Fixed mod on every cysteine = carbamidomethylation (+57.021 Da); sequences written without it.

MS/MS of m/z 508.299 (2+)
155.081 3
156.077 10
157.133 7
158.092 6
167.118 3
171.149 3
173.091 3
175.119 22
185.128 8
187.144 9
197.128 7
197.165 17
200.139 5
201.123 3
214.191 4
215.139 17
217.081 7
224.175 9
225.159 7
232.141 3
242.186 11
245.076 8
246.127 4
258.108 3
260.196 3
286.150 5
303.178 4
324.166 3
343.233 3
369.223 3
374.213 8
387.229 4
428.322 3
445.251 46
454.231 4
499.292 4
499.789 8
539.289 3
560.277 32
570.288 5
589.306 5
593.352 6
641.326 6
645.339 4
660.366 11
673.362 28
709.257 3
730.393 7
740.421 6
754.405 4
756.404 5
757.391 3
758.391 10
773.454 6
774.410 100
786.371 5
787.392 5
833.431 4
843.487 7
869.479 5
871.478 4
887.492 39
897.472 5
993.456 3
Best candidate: KLTLDAAAGR
P(correct): 0.99
Alternatives: nothing close
Modified residues: none; Chemical formula: C43H78N14O14; Calculated mass: 1014.5822 Da; Explained intensity: 65%; Bonds covered: 9 of 9; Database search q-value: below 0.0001; Taxon: Ruegeria pomeroyi; Precursor neutral mass: 1014.583 Da
Identified fragments:
y1-NH3: 158.092
y1: 175.119
int. LT-CO: 187.144
int. LT-H2O: 197.128
a2: 214.191
int. LT: 215.139
b2-H2O: 224.175
b2-NH3: 225.159
y2: 232.141
b2: 242.186
int. DAA: 258.108
y3-NH3: 286.150
y3: 303.178
b3: 343.233
y4: 374.213
y5: 445.251
p-H2O++: 499.292
p-NH3++: 499.789
y6: 560.277
y7: 673.362
y8-H2O: 756.404
y8-NH3: 757.391
y8: 774.410
y9-H2O: 869.479
y9: 887.492

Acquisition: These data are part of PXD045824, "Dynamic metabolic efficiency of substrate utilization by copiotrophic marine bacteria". Species in the dataset: Alteromonas macleodii and Ruegeria pomeroyi DSS-3. The sample: strain: DSS-3; material: cells; medium: acetate. Digest: trypsin. Measurements were performed with Orbitrap Fusion as the instrument.